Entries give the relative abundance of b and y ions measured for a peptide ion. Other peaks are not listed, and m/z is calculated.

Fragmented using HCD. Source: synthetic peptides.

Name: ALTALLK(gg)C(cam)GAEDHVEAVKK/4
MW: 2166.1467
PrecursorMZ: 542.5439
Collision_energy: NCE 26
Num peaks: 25
147.11 5 y1
185.13 19 b2
275.21 1 y2
286.18 10 b3
357.21 3 b4
405.75 1 y7^2
445.31 1 y4
448.22 4 y12^3
463.26 2 y8^2
470.30 2 b5
527.78 3 y9^2
528.93 11 y13^3
563.30 2 y10^2
566.63 15 y14^3
583.38 1 b6
591.81 15 y11^2
604.32 35 y15^3
628.00 23 y16^3
661.68 100 y17^3
671.82 27 y12^2
673.42 2 y6
699.38 4 y18^3
792.89 18 y13^2
849.44 16 y14^2
905.98 11 y15^2

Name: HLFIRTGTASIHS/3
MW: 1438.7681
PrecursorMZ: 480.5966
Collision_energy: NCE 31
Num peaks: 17
106.05 12 y1
243.11 44 y2
251.15 59 b2
356.19 2 y3
398.22 5 b3
443.22 2 y4
463.76 3 b8^2
499.28 11 b9^2
511.30 2 b4
514.26 3 y5
521.79 4 y10^2
542.80 100 b10^2
595.32 47 y11^2
599.34 27 b11^2
651.86 28 y12^2
672.33 3 y7
1084.59 15 b10

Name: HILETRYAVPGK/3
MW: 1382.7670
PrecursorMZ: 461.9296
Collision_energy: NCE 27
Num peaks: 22
147.11 34 y1
204.13 17 y2
251.15 59 b2
301.19 89 y3
364.23 4 b3
375.72 5 b6^2
400.26 4 y4
446.26 54 y8^2
457.25 9 b7^2
492.77 53 b8^2
493.28 44 b4
510.78 6 y9^2
542.30 100 b9^2
567.32 90 y10^2
590.83 4 b10^2
619.34 34 b11^2
623.86 38 y11^2
634.36 5 y6
891.50 2 y8
984.53 6 b8
1020.55 2 y9
1083.59 9 b9